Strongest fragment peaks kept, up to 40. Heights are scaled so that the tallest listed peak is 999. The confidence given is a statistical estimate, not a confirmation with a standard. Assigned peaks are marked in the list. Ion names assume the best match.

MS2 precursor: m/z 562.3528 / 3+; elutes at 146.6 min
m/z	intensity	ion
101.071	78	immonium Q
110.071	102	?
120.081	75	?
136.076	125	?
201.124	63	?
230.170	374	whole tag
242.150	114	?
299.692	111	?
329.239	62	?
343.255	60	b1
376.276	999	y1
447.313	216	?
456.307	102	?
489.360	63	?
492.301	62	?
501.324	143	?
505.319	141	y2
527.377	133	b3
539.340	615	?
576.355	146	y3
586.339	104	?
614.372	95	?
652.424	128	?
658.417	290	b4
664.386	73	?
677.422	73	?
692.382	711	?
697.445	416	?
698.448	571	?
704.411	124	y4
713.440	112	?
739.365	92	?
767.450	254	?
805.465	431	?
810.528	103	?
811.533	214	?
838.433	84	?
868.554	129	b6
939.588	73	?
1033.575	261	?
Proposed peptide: (+229.16)-IALMPLLQAEK(+229.16)
Confidence: very high
Modified residues: a TMT 6/10/11-plex tag on the N-terminus and a TMT 6/10/11-plex tag on K11; Elemental formula: C72[13C]8H139N15[15N]2O19S; Monoisotopic mass: 1684.0363 Da; Mass error: +0.2 ppm; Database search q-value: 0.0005; From protein: NADH dehydrogenase [ubiquinone] 1 alpha subcomplex subunit 13 (NDUFA13, A0ABI8AER6); Position in protein: 69-79; Protein's organism: Felis catus; Precursor neutral mass: 1684.037 Da; Residues whose order the peaks leave open: A2-L3, P5-L6

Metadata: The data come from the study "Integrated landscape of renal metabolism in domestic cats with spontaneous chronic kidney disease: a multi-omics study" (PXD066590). The sample analysed here came from Felis catus. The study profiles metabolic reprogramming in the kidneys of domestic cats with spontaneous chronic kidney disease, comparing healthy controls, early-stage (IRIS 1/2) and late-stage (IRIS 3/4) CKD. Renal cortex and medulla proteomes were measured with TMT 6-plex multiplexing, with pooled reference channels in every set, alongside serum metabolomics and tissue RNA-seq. Recorded for this sample: material: kidney medulla. The sample was digested using trypsin. Measurements were performed with Orbitrap Fusion Lumos as the instrument.